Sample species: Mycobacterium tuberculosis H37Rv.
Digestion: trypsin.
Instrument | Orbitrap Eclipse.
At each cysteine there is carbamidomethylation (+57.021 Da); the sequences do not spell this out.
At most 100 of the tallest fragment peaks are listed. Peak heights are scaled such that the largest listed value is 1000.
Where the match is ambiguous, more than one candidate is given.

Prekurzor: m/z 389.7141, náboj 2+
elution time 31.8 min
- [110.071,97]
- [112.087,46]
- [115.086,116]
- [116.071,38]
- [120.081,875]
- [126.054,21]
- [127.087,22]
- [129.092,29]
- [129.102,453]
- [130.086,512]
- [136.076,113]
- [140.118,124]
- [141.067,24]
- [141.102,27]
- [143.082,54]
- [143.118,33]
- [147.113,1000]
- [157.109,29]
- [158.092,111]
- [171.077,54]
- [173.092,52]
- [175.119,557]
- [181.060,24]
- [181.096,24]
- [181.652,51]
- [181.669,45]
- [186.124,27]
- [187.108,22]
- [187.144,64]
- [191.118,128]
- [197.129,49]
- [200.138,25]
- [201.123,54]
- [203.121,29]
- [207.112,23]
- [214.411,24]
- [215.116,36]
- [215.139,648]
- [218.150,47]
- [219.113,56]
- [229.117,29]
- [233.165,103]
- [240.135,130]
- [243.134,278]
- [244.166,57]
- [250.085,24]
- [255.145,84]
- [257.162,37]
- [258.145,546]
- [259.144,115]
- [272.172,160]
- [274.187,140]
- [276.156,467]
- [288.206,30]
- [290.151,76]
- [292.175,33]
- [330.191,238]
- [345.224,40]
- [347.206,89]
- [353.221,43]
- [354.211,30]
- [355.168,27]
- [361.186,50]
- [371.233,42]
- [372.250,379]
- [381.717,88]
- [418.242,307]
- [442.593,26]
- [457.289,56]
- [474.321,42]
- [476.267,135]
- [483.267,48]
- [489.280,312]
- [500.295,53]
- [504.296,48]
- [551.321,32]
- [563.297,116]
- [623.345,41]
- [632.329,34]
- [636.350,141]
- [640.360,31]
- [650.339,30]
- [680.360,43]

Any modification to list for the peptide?
Modifications to report: none.

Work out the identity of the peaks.
175.119 = y1+ | 347.206 = y3+ | 418.242 = y4+ | 489.280 = y5+ | 636.350 = y6+ | 143.082 = b2+ | 290.151 = b3+ | 361.186 = b4+ | 157.109 = y1-H2O+ | 158.092 = y1-NH3+ | 259.144 = y2-NH3+ | 115.086 = a2+ | 112.087 = R-NH3 immonium | 120.081 = F immonium

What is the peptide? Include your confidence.
1. AAFAAATR	0.98